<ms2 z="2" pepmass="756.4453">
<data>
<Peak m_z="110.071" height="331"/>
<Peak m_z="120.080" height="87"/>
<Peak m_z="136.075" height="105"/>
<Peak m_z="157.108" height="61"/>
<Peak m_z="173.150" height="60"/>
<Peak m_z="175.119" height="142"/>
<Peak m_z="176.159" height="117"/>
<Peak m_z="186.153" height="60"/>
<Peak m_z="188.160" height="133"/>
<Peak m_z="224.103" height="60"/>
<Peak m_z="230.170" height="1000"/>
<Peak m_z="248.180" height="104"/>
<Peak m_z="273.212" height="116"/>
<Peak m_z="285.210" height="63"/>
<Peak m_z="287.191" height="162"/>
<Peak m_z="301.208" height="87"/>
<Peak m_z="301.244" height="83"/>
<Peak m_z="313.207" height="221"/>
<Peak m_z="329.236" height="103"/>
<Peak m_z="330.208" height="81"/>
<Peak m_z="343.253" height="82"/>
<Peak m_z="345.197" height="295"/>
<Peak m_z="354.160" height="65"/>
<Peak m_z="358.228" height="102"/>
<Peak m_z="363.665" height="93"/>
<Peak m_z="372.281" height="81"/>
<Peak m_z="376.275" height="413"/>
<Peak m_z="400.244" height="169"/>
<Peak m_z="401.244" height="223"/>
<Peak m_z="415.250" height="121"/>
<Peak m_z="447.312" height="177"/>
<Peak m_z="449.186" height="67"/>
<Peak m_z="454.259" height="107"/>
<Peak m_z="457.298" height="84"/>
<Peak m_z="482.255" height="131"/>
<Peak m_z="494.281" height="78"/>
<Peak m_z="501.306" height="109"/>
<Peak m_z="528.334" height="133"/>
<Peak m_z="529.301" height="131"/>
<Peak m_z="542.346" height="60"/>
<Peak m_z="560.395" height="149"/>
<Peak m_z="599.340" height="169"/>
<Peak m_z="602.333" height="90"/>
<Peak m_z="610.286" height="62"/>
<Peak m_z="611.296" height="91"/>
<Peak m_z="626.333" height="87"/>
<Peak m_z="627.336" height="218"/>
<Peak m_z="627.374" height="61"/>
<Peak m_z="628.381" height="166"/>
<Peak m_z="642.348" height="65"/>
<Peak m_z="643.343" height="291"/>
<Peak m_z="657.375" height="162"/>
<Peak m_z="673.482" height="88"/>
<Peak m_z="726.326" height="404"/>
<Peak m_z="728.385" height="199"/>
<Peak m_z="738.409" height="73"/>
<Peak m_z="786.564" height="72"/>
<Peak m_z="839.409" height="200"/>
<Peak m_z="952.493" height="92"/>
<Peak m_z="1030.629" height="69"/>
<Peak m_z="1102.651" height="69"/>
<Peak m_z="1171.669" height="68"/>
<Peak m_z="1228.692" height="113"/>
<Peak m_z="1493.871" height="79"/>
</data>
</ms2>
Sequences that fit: {"(+229.16)-DHEN(+0.98)IIIAK(+229.16)": "99%"}
Modifications: a TMT 6/10/11-plex tag on the N-terminus, deamidation on N4 and a TMT 6/10/11-plex tag on K9 | Calculated mass: 1510.8761 Da | Bonds covered: 8 of 8 | Precursor neutral mass: 1510.876 Da
Matched peaks:
- 230.170: cleaved tag
- 376.275: y1
- 726.326: b4
- 110.071: imm H
- 345.197: b1
- 839.409: b5
- 447.312: y2
- 560.395: y3
- 482.255: b2
- 454.259: a2
- 363.665: b4++
- 952.493: b6
- 611.296: b3
- 673.482: y4
- 786.564: y5
- 1030.629: y7

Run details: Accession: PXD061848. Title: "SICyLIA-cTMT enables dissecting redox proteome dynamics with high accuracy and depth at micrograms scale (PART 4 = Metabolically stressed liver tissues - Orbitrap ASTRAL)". The sample analysed here came from Mus musculus. Recorded for this sample: material: liver; mixed tmt channels: wild type and ob/ob liver. Peptides were generated by digestion with trypsin. Data were collected on Orbitrap Astral. Fragments with a clear isotope pattern were recalculated as singly charged ions.